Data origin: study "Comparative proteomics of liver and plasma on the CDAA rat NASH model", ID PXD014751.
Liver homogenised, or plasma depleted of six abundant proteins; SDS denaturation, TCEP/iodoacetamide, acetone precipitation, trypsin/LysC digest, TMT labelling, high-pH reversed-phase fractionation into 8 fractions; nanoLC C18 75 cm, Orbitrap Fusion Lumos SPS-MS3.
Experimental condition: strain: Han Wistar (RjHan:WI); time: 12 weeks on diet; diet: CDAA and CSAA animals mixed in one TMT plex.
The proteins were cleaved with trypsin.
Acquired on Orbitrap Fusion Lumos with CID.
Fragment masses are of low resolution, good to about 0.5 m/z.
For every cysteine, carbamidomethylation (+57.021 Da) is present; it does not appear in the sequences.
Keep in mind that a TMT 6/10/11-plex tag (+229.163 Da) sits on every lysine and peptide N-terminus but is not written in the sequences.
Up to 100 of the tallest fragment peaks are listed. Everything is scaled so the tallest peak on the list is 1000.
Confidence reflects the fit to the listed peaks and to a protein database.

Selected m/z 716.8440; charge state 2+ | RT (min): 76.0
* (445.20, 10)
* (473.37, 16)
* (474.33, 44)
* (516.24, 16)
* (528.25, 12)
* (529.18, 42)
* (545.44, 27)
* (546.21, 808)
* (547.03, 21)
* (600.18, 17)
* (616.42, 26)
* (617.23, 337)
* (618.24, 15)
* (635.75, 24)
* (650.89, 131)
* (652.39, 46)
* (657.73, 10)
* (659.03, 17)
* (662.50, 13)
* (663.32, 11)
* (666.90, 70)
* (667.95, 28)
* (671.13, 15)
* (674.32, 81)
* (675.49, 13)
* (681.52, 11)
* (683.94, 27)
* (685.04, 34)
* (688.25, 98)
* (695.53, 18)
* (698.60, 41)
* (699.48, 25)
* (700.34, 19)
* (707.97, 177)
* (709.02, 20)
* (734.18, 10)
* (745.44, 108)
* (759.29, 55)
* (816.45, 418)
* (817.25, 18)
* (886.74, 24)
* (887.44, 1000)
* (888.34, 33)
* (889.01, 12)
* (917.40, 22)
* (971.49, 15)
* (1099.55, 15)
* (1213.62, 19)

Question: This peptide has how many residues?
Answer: 14 residues long.

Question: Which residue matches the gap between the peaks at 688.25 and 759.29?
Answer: The gap comes to 71.04. The residue that fits is alanine (A), residue mass 71.04.

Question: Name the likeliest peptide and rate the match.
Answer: GASASAAAAPDNSN
Confidence in the match: confident, 99%

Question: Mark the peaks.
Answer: 887.44 = b9 | 546.21 = y5 | 816.45 = b8 | 617.23 = y6 | 707.97 = parent-18^2+ | 745.44 = b7 | 688.25 = y7 | 674.32 = b6 | 759.29 = y8 | 529.18 = y5-17 | 888.34 = b9 isotope | 917.40 = y10 | 547.03 = y5 isotope | 1213.62 = b12 | 1099.55 = b11 | 618.24 = y6 isotope | 675.49 = b6 isotope

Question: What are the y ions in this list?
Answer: y5, y6, y7, y8 and y10.

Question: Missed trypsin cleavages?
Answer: Missed sites: 0.

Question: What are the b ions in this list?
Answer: b6, b7, b8, b9, b11 and b12.